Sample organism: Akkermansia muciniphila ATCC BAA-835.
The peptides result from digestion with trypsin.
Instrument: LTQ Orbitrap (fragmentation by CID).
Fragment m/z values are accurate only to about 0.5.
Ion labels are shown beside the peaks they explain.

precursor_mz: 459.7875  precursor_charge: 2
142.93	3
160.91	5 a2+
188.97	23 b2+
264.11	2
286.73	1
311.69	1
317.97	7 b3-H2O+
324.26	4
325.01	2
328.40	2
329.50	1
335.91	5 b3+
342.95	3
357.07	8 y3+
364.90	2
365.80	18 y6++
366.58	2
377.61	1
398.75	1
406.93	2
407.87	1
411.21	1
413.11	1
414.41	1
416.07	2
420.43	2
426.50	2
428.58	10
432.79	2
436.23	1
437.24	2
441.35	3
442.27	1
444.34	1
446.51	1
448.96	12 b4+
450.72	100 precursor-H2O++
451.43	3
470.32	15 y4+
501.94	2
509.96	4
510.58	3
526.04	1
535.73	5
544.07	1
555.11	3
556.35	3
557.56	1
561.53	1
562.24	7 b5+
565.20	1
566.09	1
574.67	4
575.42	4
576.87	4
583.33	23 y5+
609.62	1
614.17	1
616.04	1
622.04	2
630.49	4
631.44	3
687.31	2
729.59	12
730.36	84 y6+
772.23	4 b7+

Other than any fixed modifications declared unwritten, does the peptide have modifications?
None to report.

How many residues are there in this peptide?
A total of 8 residues.

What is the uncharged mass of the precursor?
Subtract 1.00728 from the m/z and multiply the result by 2: 917.560 Da.

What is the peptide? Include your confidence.
STFILPLK (confidence 0.99)

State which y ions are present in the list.
y3, y4, y5 and y6.